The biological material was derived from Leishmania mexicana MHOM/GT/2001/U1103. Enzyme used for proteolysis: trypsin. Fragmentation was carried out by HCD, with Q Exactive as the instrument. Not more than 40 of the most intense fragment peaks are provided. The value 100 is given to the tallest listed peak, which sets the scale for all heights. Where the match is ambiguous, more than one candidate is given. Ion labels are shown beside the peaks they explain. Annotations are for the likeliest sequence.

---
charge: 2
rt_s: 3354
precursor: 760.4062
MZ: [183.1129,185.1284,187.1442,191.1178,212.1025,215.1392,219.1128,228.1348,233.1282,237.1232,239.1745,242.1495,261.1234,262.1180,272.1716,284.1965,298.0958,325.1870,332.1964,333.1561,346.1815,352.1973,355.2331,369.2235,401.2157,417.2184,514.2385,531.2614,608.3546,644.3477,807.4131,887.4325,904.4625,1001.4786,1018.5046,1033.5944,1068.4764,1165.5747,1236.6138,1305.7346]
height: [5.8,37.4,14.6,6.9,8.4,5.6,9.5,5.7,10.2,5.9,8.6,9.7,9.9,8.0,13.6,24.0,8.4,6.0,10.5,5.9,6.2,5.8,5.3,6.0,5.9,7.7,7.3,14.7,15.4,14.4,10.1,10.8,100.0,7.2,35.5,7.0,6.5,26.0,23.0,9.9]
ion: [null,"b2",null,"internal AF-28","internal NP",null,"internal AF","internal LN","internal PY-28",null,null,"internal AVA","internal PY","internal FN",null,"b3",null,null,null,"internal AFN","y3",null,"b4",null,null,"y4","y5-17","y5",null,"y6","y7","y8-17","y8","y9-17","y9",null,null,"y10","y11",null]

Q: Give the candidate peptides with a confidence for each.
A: LAVAFNPYLNAGNR
Certainty: 0.99
Next best: none close

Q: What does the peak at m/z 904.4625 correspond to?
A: m/z: 904.4625 | Ion: y8 | Description: the last 8 residues (PYLNAGNR), charge 1+

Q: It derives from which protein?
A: Uncharacterized protein (LMXM_34_4820, E9B710), residues 218 to 231.

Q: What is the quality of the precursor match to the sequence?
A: The expected m/z is 760.4044, making the error +2.3 ppm.